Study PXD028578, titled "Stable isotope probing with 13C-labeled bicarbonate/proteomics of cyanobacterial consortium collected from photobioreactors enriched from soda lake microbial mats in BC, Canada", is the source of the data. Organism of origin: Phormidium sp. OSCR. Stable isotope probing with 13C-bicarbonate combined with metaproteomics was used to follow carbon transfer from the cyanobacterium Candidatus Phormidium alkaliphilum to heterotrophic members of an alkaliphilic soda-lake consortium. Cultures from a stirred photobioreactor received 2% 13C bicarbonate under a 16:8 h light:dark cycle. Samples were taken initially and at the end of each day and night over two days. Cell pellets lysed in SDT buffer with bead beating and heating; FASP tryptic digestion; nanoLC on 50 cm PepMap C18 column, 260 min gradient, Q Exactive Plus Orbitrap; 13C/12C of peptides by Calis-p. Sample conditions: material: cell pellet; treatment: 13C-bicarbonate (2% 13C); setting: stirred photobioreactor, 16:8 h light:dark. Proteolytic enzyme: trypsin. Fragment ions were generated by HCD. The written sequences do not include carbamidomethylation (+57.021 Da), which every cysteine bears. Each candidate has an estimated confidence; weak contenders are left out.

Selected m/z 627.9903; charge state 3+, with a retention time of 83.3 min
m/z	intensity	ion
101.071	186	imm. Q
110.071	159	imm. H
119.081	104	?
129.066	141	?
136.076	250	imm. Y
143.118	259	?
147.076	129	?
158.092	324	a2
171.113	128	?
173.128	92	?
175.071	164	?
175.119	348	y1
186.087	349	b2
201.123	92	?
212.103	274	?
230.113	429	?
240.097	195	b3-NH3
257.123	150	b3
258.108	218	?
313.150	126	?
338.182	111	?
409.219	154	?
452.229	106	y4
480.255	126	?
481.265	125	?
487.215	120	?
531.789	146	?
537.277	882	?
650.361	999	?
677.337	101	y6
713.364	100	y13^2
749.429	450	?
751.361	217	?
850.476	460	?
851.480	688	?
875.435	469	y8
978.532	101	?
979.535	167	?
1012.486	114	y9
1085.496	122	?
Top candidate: NAATVLTAQHPTPQGYGR (fairly confident)
Calculated monoisotopic mass: 1880.9493 Da; Error: -0.1 ppm; Matched intensity: 29%; Bond coverage: 8 of 17; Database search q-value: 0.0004